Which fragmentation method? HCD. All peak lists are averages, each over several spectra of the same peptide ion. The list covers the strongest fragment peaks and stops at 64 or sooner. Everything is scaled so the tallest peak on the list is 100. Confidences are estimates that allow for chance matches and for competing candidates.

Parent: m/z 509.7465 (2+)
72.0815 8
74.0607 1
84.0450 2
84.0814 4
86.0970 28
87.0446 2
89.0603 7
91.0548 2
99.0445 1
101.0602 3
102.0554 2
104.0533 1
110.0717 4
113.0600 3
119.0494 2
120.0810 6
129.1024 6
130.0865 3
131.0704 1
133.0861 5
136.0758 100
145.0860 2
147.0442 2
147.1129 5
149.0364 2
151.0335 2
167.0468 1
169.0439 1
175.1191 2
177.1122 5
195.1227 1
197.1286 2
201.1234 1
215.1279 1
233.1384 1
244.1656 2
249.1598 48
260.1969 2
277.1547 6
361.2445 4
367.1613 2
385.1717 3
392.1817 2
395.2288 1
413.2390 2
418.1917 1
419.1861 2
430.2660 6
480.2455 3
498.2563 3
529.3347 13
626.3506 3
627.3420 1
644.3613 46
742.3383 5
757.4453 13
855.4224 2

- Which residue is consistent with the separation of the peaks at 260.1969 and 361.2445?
  Here the gap is 101.0476, a match for threonine (T) with its residue mass of 101.0477.

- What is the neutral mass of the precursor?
  M = (m/z − 1.00728) × 2 = 1017.478 Da.

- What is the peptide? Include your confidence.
  YLDVS(+79.97)TLK, strong, 95%

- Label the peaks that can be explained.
  136.0758 → immonium Y
249.1598 → a2
644.3613 → y6-H3PO4
86.0970 → immonium L/I
757.4453 → y7-H3PO4
529.3347 → y5-H3PO4
72.0815 → immonium V
430.2660 → y4-H3PO4
277.1547 → b2
129.1024 → y1-H2O
147.1129 → y1
742.3383 → y6
84.0814 → immonium K-NH3
361.2445 → y3
130.0865 → y1-NH3
260.1969 → y2
855.4224 → y7
392.1817 → b3
74.0607 → immonium T

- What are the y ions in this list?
  y1, y2, y3, y6 and y7.

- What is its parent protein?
  Oligoribonuclease (orn, P0A784), residues 131 to 138.

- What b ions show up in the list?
  b2 and b3.